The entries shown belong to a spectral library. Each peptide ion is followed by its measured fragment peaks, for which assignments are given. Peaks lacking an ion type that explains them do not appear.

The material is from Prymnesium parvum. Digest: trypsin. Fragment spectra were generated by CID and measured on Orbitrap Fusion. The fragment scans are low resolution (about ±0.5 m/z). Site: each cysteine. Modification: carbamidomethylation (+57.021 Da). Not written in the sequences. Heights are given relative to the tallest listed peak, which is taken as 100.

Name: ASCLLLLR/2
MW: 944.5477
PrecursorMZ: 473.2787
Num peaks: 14
175.2 49 y_1
288.2 46 y_2
319.2 24 b_3
394.3 74 y_6++
401.3 96 y_3
432.2 49 b_4
464.3 100 prec-H2O++
514.4 73 y_4
527.3 13 b_5-H2O
545.3 44 b_5
627.5 54 y_5
658.3 31 b_6
771.5 24 b_7
787.5 36 y_6
Confidence: confident, 99%

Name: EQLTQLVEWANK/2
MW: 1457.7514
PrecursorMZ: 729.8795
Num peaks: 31
240.2 11 b_2-H2O
258.1 10 b_2
261.2 13 y_2
332.2 35 y_3
353.2 14 b_3-H2O
454.2 27 b_4-H2O
518.3 57 y_4
582.3 17 b_5-H2O
600.4 7 b_5
601.3 8 y_10++
630.3 10 y_5-NH3
647.3 100 y_5
695.4 56 b_6-H2O
696.4 61 b_6-NH3
697.4 13 b_6-NH3 M+1
746.4 38 y_6
794.5 50 b_7-H2O
795.5 55 b_7-NH3
796.4 16 b_7-NH3 M+1
812.4 12 b_7
859.5 26 y_7
923.5 13 b_8-H2O
924.5 26 b_8-NH3
925.5 6 b_8-NH3 M+1
941.5 11 b_8
987.5 10 y_8
1088.6 14 y_9
1110.5 25 b_9-NH3
1111.4 7 b_9-NH3 M+1
1180.5 6 b_10-H2O
1181.7 13 b_10-NH3
Confidence: confident, 99%

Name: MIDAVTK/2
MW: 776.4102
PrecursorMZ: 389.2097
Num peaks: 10
147.1 3 y_1
217.2 58 a_2
245.1 30 b_2
248.2 2 y_2
347.3 1 y_3
360.1 2 b_3
380.1 10 prec-H2O++
418.2 3 y_4
533.4 100 y_5
646.4 33 y_6
Confidence: confident, 99%

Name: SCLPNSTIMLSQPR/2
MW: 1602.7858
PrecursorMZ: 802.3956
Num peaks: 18
248.0 6 b_2
272.2 16 y_2
361.1 14 b_3
362.3 4 b_3 M+1
400.3 12 y_3
487.2 26 y_4
600.4 14 y_5
613.5 26 y_11-H2O++
622.8 25 y_11++
641.4 100 b_6-H2O
659.5 31 b_6
731.4 19 y_6
844.4 5 y_7
845.5 8 a_8
1117.5 6 b_10
1187.5 5 b_11-NH3
1243.6 25 y_11
1332.7 7 b_12
Confidence: confident, 99%

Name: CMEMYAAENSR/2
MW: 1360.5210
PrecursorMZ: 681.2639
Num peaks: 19
264.1 8 a_2
292.2 10 b_2
376.1 8 y_3
421.0 22 b_3
505.2 11 y_4
534.3 7 b_4-H2O
552.1 12 b_4
576.2 26 y_5
577.3 6 y_5 M+1
647.4 34 y_6
672.3 100 prec-H2O++
697.3 11 b_5-H2O
715.3 17 b_5
786.2 8 b_6
810.4 31 y_7
941.4 17 y_8
986.5 15 b_8
1070.5 25 y_9
1100.4 15 b_9
Confidence: confident, 99%